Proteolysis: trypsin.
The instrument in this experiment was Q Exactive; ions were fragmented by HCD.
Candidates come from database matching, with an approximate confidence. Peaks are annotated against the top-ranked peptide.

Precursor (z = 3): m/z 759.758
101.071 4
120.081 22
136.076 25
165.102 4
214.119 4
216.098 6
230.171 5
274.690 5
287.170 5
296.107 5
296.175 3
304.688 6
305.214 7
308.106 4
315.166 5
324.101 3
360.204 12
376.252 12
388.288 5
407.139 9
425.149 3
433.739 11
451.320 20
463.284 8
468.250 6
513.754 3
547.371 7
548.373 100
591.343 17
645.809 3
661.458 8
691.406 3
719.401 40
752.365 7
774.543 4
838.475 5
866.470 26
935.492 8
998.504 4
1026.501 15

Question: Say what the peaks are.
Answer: imm(Q) at 101.071, imm(F) at 120.081, imm(Y) at 136.076, int(NV) at 214.119, int(SQ) at 216.098, y2 2+ at 274.690, int(C(cam)Y-CO) at 296.107, whole tag at 305.214, int(FC(cam)) at 308.106, int(TNV) at 315.166, int(C(cam)Y) at 324.101, b1 at 376.252, int(C(cam)YT-H2O) at 407.139, int(C(cam)YT) at 425.149, y1 at 451.320, b2 at 463.284, y2 at 548.373, b3 at 591.343, y3 at 661.458, a4 at 691.406, b4 at 719.401, y4 at 774.543, a5 at 838.475, b5 at 866.470, a6 at 998.504, b6 at 1026.501

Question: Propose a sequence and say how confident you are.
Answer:
1. (tmtpro)-ASQQFC(cam)YTNVLIPK(tmtpro) [0.99]

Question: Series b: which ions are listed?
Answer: b1, b2, b3, b4, b5 and b6.

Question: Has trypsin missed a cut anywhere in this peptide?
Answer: Zero missed sites.

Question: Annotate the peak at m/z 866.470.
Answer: You are looking at b5 at m/z 866.470, which corresponds to the first 5 residues (ASQQF), charge 1+.

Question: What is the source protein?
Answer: Nuclear envelope integral membrane protein 1 (NEMP1, O14524), residues 62 to 75.